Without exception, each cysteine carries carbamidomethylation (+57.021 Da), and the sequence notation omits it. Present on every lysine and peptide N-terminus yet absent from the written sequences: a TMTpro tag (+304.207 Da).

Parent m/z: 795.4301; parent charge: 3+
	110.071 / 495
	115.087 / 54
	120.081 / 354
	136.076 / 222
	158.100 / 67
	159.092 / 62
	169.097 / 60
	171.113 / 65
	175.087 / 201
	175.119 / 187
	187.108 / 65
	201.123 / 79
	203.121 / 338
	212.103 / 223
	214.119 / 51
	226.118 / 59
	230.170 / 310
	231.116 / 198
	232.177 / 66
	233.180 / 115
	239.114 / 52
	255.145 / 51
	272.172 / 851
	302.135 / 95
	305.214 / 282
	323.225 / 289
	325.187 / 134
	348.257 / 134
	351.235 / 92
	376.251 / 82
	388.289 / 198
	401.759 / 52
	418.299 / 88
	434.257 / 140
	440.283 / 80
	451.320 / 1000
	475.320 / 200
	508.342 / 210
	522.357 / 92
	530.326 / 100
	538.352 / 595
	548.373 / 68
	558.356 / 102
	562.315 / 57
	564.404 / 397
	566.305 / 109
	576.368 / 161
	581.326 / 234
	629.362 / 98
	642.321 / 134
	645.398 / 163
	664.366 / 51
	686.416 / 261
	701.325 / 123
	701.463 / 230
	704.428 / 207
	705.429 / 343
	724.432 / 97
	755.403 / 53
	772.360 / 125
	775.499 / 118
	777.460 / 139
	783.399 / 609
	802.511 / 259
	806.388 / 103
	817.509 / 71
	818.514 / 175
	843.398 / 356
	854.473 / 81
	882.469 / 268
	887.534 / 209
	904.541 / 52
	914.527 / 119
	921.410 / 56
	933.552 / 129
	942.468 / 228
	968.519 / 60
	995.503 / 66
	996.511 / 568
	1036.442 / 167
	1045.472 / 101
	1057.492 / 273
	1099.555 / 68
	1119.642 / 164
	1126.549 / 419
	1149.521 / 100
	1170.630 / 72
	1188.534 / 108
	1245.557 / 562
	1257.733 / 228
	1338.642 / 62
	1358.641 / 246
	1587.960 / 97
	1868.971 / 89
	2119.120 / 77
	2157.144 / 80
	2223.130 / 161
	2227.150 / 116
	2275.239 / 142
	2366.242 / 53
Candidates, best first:
1) EFW(ox)VNMPNLMTHLK [99%]
Formula: C97[13C]14H172N22[15N]4O27S2
Intensity explained: 32%
Residues whose order the peaks leave open: P7-N8
Ions assigned: 110.071 imm(H), 120.081 imm(F), 159.092 imm(W), 305.214 cleaved tag, 325.187 internal-PNL, 351.235 y3++, 401.759 y4++, 434.257 b1, 451.320 y1, 564.404 y2, 581.326 b2, 701.463 y3, 755.403 a3, 783.399 b3, 802.511 y4, 854.473 a4, 882.469 b4, 933.552 y5, 968.519 a5, 996.511 b5, 1257.733 y8, 1338.642 b8

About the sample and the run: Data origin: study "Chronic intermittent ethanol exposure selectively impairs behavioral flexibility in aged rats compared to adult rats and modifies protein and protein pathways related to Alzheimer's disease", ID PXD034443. In terms of species, the sample is from Rattus norvegicus. The sample: material: hippocampus; time: young adult (8 weeks old at start); tmt mix: ethanol gavage and water gavage rats; fraction: 18. Protease for the digest: trypsin. Instrument used: Q Exactive HF.